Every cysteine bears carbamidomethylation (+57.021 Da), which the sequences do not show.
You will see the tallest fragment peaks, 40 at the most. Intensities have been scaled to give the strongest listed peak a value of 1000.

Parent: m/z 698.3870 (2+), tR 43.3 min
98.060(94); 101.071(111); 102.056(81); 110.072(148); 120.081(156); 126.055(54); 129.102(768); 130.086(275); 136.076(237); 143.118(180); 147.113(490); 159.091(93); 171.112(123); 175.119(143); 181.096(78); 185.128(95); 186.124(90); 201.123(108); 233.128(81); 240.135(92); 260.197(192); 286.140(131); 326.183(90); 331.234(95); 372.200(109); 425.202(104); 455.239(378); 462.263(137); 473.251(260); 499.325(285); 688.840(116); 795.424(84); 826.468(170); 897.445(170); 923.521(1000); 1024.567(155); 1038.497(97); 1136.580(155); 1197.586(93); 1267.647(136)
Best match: KGWTPPTEPAALK, 0.99
Calculated mass: 1394.7558 Da
Share of listed intensity explained: 70%
Bond coverage: 8 of 12
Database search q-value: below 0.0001
Protein match: Peptidase M1 membrane alanine aminopeptidase domain-containing protein (MXAN_3159, Q1D7L1)
Location: 646-658
Precursor neutral mass: 1394.759 Da
Order taken from the database: K1-G2, P6-E8, P9-A10
Peak identities: 102.056 = Imm-E | 129.102 = y1-H2O | 130.086 = y1-NH3 | 147.113 = y1 | 159.091 = Imm-W | 185.128 = internal AL | 186.124 = b2 | 240.135 = internal PAA | 260.197 = y2 | 331.234 = y3 | 372.200 = b3 | 425.202 = internal PPTE | 455.239 = b4-H2O | 462.263 = y9(2+) | 473.251 = b4 | 499.325 = y5 | 826.468 = y8 | 897.445 = b8 | 923.521 = y9 | 1024.567 = y10 | 1136.580 = b11

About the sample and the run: The sample material stems from Myxococcus xanthus DK 1622. Conditions of this sample: strain: DK1622 derivative. The protein sample was treated with trypsin for digestion. Mass spectrometer: Q Exactive.